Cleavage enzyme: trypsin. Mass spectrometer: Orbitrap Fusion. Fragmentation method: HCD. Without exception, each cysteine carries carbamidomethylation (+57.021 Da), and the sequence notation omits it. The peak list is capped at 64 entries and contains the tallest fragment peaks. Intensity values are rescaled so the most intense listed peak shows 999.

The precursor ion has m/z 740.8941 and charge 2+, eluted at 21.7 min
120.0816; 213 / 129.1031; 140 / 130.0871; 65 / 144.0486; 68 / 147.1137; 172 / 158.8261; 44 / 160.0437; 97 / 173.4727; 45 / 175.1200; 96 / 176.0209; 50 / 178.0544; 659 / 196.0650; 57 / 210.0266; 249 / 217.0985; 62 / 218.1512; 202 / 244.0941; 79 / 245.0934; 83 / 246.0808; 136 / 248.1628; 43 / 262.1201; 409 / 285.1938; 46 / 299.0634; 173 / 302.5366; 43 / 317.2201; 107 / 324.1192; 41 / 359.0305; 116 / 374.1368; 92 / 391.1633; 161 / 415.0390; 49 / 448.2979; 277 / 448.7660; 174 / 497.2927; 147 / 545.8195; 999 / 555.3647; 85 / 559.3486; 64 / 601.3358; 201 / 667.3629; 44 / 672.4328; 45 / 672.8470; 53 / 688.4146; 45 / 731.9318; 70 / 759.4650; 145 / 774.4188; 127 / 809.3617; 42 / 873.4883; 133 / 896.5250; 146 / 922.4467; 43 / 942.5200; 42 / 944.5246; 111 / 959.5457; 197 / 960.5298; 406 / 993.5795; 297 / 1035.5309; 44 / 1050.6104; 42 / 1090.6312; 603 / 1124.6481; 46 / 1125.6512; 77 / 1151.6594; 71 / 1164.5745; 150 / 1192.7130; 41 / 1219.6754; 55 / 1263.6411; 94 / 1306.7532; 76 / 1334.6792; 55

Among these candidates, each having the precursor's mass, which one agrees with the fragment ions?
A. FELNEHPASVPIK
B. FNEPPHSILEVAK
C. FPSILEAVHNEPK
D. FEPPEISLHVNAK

B
Tally of matched b and y ions: 3 for A, 22 for B, 3 for C and 5 for D.

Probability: 99%
Identified fragments:
- 147.1137: y1+
- 218.1512: y2+
- 317.2201: y3+
- 559.3486: y5+
- 672.4328: y6+
- 759.4650: y7+
- 896.5250: y8+
- 448.7660: y8++
- 993.5795: y9+
- 497.2927: y9++
- 1090.6312: y10+
- 545.8195: y10++
- 1219.6754: y11+
- 667.3629: y12++
- 262.1201: b2+
- 391.1633: b3+
- 809.3617: b7+
- 922.4467: b8+
- 1035.5309: b9+
- 1164.5745: b10+
- 1263.6411: b11+
- 1334.6792: b12+
- 129.1031: y1-H2O+
- 130.0871: y1-NH3+
- 601.3358: y11-H2O++
- 245.0934: b2-NH3+
- 374.1368: b3-NH3+
- 244.0941: int(NE)
- 120.0816: imm F